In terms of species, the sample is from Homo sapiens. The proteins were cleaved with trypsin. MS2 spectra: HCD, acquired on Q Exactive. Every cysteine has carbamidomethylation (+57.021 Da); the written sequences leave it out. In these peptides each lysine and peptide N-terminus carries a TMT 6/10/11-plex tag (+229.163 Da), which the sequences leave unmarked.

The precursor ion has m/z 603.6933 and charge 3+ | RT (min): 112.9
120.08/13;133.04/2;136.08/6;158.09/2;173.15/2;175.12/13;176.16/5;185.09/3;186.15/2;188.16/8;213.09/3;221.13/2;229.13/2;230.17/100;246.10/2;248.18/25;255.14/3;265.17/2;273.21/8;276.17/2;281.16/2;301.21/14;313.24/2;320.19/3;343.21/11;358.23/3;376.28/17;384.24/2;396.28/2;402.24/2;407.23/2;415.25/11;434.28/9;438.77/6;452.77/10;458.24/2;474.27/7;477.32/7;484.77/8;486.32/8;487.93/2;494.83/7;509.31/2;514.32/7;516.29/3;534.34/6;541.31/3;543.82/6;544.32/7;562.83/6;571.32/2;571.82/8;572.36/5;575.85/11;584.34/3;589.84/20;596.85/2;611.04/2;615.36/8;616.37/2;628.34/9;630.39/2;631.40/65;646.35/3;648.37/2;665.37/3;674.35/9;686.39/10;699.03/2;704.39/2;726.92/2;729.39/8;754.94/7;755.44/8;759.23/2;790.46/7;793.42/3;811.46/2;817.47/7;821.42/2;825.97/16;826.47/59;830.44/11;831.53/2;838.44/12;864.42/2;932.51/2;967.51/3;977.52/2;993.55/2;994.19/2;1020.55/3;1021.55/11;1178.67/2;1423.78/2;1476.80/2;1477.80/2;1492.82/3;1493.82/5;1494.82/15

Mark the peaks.
y1 +K = 376.28, y2 +T = 477.32, y3 +G = 534.34, y4 +P = 631.40, y5++ +K = 494.83, y7++ +CF = 648.37, y10++ +GGV = 754.94, b1 +A = 301.21, b2 +G = 358.23, b3 +G = 415.25, b4 +V = 514.32, b5 +C = 674.35, b6 +F = 821.42, b7 +K = 1178.67, b7++ = 589.84, y5-NH3++ = 486.32, a1 = 273.21, a5 = 646.35, a6 = 793.42, internal CFK = 665.37, imm. F = 120.08, imm. C(cam) = 133.04, cleaved tag = 230.17, y10++ isotope = 755.44

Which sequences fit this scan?
AGGVCFKPGTK (0.99)

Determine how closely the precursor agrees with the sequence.
The m/z should be 603.6935 in theory, so the error is -0.4 ppm.

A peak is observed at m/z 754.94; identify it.
You are looking at y10++ at m/z 754.94, which corresponds to the last 10 residues (GGVCFKPGTK), charge 2+.

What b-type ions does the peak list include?
b1, b2, b3, b4, b5, b6 and b7.

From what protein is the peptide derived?
Beta-1,4-mannosyl-glycoprotein 4-beta-N-acetylglucosaminyltransferase (MGAT3, Q09327), residues 113 to 123.